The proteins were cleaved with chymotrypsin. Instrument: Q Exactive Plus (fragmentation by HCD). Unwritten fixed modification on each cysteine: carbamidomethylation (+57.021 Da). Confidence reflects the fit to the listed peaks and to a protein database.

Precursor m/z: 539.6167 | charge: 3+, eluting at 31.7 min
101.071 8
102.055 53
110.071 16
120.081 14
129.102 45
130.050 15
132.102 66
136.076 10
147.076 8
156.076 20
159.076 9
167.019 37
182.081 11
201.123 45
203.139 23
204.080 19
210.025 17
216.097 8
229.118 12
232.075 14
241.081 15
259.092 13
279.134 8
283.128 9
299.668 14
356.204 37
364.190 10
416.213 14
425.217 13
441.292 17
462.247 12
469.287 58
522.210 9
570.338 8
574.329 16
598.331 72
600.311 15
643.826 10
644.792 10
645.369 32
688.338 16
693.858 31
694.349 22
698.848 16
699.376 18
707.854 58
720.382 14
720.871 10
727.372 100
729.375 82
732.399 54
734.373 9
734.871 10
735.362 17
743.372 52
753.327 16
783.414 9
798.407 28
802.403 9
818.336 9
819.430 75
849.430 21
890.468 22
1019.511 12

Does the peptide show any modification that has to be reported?
No, there is none to report.

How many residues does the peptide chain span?
15 residues in total.

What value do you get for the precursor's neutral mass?
1615.828 Da, from (m/z − 1.00728) × 3.

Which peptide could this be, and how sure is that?
RAQLEEASSARSQAL, 99%

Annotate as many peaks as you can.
{"Imm-Q": 101.071, "Imm-E": 102.055, "y1": 132.102, "int. AS": 159.076, "y2": 203.139, "int. SQ": 216.097, "int. EE-H2O": 241.081, "int. EE": 259.092, "b5++": 299.668, "b3": 356.204, "b6++": 364.190, "a4": 441.292, "b4": 469.287, "a5": 570.338, "y5": 574.329, "b5": 598.331, "b11++": 600.311, "b12++": 643.826, "y6": 645.369, "b13-H2O++": 698.848, "a6": 699.376, "b13++": 707.854, "b6": 727.372, "y7": 732.399, "b14-H2O++": 734.373, "b14-H2O++ 13C": 734.871, "b14++": 743.372, "b7": 798.407, "y8-NH3": 802.403, "y8": 819.430, "y9": 890.468, "y10": 1019.511}

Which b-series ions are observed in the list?
b3, b4, b5, b6, b7, b11, b12, b13 and b14.

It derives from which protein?
Alpha-internexin (INA, Q16352), residues 151 to 165.

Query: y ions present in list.
y1, y2, y5, y6, y7, y8, y9 and y10.